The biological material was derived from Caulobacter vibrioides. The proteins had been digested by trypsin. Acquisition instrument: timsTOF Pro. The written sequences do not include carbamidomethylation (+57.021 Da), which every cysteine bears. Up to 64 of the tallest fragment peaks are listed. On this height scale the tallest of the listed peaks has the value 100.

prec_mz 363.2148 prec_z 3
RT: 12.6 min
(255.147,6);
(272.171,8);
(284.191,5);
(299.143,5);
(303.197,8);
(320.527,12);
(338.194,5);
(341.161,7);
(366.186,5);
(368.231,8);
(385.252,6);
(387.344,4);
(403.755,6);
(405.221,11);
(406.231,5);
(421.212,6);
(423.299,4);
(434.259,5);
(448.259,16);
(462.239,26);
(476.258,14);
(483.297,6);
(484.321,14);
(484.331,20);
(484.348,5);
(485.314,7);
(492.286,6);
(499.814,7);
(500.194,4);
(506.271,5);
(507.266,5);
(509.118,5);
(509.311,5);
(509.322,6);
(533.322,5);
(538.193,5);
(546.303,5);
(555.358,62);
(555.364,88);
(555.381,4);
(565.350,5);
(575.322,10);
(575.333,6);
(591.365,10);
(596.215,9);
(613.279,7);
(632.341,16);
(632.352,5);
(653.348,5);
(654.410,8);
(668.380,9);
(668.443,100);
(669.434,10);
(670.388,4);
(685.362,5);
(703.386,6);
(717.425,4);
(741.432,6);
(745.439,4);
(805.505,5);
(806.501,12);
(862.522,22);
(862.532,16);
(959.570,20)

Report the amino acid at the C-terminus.
Residue: arginine (R).

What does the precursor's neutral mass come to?
Result 1086.623 Da; calc: (m/z − 1.00728) × 3.

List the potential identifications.
AGPGHIAVIPR [confident, 99%]

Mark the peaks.
y6 = 668.443; y5 = 555.358; y8 = 862.522; y9 = 959.570; b10-18^2+ = 448.259; y4 = 484.321; internal PGHIA = 476.258; y9^3+ = 320.527; internal PGHI = 405.221; y2 = 272.171; y3-17 = 368.231; b8 = 703.386; y3 = 385.252; y2-17 = 255.147; y7 = 805.505